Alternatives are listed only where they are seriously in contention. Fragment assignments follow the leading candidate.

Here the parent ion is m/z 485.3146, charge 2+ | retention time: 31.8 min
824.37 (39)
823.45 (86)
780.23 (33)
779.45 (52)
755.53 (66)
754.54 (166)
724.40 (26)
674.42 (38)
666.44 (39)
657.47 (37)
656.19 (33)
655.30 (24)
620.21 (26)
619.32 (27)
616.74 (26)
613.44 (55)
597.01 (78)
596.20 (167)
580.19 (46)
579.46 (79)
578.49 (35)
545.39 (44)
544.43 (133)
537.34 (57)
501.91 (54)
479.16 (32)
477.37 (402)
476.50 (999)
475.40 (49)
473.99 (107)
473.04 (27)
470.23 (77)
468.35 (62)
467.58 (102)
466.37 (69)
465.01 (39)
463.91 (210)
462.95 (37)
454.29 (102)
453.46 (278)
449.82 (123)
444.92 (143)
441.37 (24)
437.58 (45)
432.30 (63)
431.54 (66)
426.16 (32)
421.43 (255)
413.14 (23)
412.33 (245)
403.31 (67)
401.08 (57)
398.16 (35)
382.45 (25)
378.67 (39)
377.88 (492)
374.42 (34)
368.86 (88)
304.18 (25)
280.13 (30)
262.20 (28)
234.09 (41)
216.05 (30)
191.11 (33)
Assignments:
- 544.43: y5
- 657.47: y6 +L
- 754.54: y7 +P
- 377.88: y7++
- 421.43: y8++ +S
- 449.82: y9++ +G
- 216.05: b3 +AGS
- 426.16: b5 +PL
- 596.20: b7 +GL
- 724.40: b8 +K
- 823.45: b9 +V
- 412.33: b9++ or y8-H2O++
- 476.50: p-H2O++
- 545.39: y5 isotope
- 597.01: b7 isotope
- 755.53: y7 isotope
- 824.37: b9 isotope
Likeliest peptide: AGSPLGLKVK (near certain)
Mods: none
Chemical formula: C44H80N12O12
Mass error: +13.2 ppm
Cleavages seen: 8 of 9
Neutral mass: 968.615 Da
Order taken from the database: G6-L7

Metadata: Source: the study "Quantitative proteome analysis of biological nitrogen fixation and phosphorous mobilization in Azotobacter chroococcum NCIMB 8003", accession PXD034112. Sample conditions: organism: Azotobacter chroococcum; strain: NCIMB 8003; material: cells. Digest: trypsin. Fragmentation was carried out by CID, with Orbitrap Fusion as the instrument. Fragments were measured at unit resolution, so match them within 0.5 m/z.